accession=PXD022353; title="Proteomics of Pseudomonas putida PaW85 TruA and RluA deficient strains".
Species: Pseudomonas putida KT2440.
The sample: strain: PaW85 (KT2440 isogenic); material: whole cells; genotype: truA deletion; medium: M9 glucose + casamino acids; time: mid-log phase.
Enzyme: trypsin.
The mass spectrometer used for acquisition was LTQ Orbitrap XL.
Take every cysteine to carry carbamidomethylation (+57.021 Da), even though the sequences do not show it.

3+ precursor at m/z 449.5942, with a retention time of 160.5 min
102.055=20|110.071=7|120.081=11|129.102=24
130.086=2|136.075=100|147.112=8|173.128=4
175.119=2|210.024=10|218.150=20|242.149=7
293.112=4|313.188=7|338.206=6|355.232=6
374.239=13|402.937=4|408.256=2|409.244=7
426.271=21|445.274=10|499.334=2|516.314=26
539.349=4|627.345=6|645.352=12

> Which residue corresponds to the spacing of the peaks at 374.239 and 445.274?
It works out to 71.035, which fits alanine (A) (residue mass 71.037).

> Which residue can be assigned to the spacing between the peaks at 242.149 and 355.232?
The two peaks differ by 113.083; this matches leucine or isoleucine (L/I), residue mass 113.084.

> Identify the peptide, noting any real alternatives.
QLIALYEAAGVAK (prob. 99%)

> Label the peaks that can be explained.
y1 = 147.112 | y2 = 218.150 | y4 = 374.239 | y5 = 445.274 | y6 = 516.314 | y7 = 645.352 | b2 = 242.149 | b3 = 355.232 | b4 = 426.271 | b5 = 539.349 | y1-H2O = 129.102 | y1-NH3 = 130.086 | y7-H2O = 627.345 | b3-NH3 = 338.206 | b4-H2O = 408.256 | b4-NH3 = 409.244 | int. YE = 293.112 | imm(E) = 102.055 | imm(Y) = 136.075

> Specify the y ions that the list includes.
y1, y2, y4, y5, y6 and y7.